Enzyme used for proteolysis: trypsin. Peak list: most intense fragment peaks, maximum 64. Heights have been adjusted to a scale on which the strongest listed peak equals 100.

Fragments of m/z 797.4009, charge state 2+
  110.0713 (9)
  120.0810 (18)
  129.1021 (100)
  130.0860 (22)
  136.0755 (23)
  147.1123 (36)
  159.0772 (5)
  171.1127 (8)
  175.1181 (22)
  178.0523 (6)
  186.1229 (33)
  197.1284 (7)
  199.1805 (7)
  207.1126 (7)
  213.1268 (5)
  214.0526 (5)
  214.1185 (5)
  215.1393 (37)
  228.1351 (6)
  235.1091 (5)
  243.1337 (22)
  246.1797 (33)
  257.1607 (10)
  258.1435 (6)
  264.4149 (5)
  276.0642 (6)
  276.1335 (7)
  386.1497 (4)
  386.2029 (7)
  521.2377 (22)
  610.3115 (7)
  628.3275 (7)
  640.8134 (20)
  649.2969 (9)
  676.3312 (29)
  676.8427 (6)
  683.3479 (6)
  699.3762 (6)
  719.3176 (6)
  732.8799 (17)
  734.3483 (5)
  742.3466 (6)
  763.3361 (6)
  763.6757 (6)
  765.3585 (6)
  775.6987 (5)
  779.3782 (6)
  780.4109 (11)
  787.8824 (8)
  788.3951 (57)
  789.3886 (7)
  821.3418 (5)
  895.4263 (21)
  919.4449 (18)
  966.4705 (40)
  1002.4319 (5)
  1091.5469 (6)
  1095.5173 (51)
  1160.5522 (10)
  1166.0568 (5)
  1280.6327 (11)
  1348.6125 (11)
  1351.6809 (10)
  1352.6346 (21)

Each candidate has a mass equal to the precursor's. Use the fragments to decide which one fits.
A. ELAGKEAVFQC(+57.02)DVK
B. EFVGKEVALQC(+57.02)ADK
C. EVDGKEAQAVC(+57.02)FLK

A, that is, ELAGKEAVFQC(+57.02)DVK. The number of matched b and y ions is 16 for A, 3 for B and 3 for C.

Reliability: near certain
Fragment ions:
120.0810 imm(F)
129.1021 y1-H2O
130.0860 y1-NH3
147.1123 y1
171.1127 AV internal
186.1229 GK internal
215.1393 a2
243.1337 b2
246.1797 y2
257.1607 AGK internal
258.1435 KE internal
276.0642 C(+57.02)D internal
276.1335 FQ internal
386.2029 AGKE internal
521.2377 y4
610.3115 b6-H2O
628.3275 b6
640.8134 y11++
649.2969 y5
676.3312 y12++
699.3762 b7
732.8799 y13++
780.4109 b8-H2O
788.3951 prec-H2O++
895.4263 y7
966.4705 y8
1095.5173 y9
1280.6327 y11
1348.6125 b12
1351.6809 y12